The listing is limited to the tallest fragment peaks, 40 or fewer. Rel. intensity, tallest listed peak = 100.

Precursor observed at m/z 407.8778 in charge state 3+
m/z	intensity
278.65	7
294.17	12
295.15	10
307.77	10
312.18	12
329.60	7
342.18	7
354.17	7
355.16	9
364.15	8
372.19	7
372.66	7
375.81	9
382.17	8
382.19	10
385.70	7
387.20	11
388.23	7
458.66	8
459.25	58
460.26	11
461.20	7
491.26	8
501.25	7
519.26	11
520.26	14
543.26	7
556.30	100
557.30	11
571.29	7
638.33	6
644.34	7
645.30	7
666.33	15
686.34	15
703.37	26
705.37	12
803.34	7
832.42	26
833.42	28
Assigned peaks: y2 = 312.18, y3 = 459.25, y4 = 556.30, y4(2+) = 278.65, y5 = 703.37, y6 = 832.42, b4 = 519.26, b5 = 666.33, b6(2+) = 382.19, y2-H2O = 294.17, y2-NH3 = 295.15, y5-NH3 = 686.34, b4-H2O = 501.25, a4 = 491.26, a5 = 638.33, internal NKE = 372.19, y6 13C = 833.42
Rank 1: FNKEFPFHR, 0.99
Modifications: none
Calculated mass: 1220.6091 Da
Intensity explained: 65%
Cleavages seen: 5 of 8
Observed mass: 1220.612 Da

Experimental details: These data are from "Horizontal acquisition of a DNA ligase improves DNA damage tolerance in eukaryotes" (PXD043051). The sample was sourced from Adineta vaga. Sample details: material: whole animal soluble protein extract. Cleavage enzyme: trypsin. What were the spectra measured on? timsTOF Pro.